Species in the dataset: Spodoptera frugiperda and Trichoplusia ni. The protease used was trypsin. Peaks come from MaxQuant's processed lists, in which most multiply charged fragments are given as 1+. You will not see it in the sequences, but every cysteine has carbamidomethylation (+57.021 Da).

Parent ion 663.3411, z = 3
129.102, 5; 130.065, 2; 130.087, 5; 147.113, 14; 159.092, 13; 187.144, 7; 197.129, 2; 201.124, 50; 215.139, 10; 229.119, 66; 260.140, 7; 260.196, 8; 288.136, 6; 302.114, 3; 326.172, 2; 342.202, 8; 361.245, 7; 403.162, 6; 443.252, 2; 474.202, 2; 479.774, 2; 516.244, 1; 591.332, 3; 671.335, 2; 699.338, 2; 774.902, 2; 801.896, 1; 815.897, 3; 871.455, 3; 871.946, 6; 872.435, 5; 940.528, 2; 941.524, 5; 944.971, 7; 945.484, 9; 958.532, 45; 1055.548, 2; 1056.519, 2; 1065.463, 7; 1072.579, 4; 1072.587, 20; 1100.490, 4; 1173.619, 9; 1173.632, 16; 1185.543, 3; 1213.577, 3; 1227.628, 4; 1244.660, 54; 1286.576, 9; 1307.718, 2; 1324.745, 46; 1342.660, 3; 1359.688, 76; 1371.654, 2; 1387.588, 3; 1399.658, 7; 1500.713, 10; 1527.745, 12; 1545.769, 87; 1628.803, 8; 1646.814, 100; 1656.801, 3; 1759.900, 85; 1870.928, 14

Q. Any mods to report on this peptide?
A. No modification to report.

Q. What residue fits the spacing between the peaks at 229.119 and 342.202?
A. Gap of 113.083 observed, consistent with residue mass 113.084 for leucine or isoleucine (L/I).

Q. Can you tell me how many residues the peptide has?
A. It contains 17 residues.

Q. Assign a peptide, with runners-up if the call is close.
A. VELTWDATNPNRTETIK
Reliability: 99%

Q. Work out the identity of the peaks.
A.
147.113  y1 +K
260.196  y2 +I
361.245  y3 +T
591.332  y5 +TE
958.532  y8 +PNR
479.774  y8²⁺
1072.579  y9 +N
1173.619  y10 +T
1244.660  y11 +A
1359.688  y12 +D
1545.769  y13 +W
1646.814  y14 +T
1759.900  y15 +L
944.971  y16²⁺ +E
229.119  b2 +VE
342.202  b3 +L
443.252  b4 +T
699.338  b12²⁺
129.102  y1-H2O
130.087  y1-NH3
940.528  y8-H2O
1055.548  y9-NH3
1227.628  y11-NH3
1342.660  y12-NH3
671.335  y12-H2O²⁺
1527.745  y13-H2O
1628.803  y14-H2O
871.455  y15-H2O²⁺
871.946  y15-NH3²⁺
1870.928  y16-H2O
201.124  a2
187.144  LT-CO internal
197.129  LT-H2O internal
215.139  LT internal
260.140  TW-CO internal
288.136  TW internal
302.114  WD internal
403.162  TWD internal
474.202  TWDA internal
516.244  LTWD internal
159.092  immonium W

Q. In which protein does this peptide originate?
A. LOW QUALITY PROTEIN: ESF1 homolog (LOC113498516, A0A7E5W165, Trichoplusia ni), residues 368 to 384 (shared; other genes: 1).

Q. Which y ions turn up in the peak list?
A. y1, y2, y3, y5, y8, y9, y10, y11, y12, y13, y14, y15 and y16.

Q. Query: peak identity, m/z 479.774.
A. The peak at m/z 479.774 comes from y8²⁺, that is, the last 8 residues (PNRTETIK), charge 2+.

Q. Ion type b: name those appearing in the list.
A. b2, b3, b4 and b12.